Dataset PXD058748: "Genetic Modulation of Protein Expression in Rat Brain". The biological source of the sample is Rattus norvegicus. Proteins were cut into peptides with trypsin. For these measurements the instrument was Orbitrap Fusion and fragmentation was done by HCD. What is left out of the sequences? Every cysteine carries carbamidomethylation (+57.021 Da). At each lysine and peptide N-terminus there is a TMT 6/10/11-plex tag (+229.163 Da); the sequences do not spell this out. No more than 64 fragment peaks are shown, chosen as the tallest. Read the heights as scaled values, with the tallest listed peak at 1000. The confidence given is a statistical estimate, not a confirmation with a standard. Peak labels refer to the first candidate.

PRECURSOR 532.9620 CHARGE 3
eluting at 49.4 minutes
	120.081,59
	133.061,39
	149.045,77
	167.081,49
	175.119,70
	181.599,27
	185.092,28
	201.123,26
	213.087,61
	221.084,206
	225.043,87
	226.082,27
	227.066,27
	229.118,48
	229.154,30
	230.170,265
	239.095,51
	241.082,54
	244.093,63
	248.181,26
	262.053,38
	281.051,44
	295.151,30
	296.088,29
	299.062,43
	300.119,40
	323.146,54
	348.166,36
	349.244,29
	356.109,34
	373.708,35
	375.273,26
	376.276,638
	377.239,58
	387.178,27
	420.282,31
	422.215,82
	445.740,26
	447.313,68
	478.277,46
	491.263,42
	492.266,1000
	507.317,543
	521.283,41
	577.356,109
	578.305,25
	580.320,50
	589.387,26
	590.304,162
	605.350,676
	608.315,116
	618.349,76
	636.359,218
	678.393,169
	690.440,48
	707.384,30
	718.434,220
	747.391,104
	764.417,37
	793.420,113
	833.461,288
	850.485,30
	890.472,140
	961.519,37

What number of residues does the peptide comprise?
9 residues.

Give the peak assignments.
120.081  F immonium
201.123  int DI-CO
229.118  int DI
230.170  whole tag
244.093  int DQ
349.244  a1
373.708  y4-H2O 2+
376.276  y1
377.239  b1
492.266  b2
507.317  y2
577.356  a3
605.350  b3
618.349  y3-H2O
636.359  y3
690.440  a4
718.434  b4
747.391  y4-NH3
764.417  y4
833.461  b5
961.519  b6

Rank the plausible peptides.
FDILDQEMK
Conf.: 0.99

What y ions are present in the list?
y1, y2, y3 and y4.

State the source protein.
Spectrin beta chain (LOC314251, A6HCB4), residues 890 to 898; it is shared, with other genes numbering 1.

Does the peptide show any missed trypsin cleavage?
None were missed.